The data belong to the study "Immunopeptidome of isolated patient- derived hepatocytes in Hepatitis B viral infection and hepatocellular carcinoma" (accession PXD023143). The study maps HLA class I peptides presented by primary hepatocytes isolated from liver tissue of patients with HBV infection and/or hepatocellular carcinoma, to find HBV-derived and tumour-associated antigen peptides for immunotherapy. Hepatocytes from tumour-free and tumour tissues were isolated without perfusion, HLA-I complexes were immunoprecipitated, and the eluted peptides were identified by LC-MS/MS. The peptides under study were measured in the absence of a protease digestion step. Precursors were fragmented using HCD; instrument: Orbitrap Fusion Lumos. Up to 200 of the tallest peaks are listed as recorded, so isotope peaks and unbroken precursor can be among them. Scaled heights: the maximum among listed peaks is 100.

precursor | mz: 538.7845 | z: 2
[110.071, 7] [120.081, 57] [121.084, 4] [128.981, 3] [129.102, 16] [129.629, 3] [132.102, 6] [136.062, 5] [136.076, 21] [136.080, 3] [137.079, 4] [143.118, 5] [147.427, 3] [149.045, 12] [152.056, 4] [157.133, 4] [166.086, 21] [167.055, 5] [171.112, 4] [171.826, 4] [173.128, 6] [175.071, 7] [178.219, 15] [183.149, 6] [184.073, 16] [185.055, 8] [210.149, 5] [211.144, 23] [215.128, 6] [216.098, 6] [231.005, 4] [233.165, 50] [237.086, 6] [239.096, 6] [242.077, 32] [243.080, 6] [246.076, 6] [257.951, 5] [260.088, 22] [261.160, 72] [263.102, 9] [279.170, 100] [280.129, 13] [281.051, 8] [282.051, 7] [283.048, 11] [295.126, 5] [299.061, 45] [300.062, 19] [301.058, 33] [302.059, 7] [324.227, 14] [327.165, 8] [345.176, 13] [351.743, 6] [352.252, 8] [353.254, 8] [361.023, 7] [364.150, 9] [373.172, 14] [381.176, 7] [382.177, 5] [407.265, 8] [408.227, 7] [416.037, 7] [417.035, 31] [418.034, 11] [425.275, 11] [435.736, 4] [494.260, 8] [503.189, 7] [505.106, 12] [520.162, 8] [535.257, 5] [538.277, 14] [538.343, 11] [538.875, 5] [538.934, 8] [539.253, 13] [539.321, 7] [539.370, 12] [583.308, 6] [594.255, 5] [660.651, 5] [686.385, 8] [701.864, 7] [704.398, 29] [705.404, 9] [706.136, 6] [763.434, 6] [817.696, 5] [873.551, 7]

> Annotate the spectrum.
166.086 is y1 +F | 280.129 is y2 +N | 381.176 is y3 +T | 494.260 is y4 +L | 704.398 is y6 +PL | 260.088 is b3 +DSG | 373.172 is b4 +I | 583.308 is b6 +PL | 263.102 is y2-NH3 | 364.150 is y3-NH3 | 686.385 is y6-H2O | 185.055 is b2-H2O | 242.077 is b3-H2O | 175.071 is a2 | 345.176 is a4 | 324.227 is int IPL | 425.275 is int PLLT | 539.321 is int PLLTN | 120.081 is immonium F | 121.084 is immonium F isotope | 243.080 is b3-H2O isotope | 705.404 is y6 isotope

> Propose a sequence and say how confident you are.
DSGIPLLTNF (firm)

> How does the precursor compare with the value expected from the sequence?
The computed m/z is 538.7848; the error is therefore -0.5 ppm.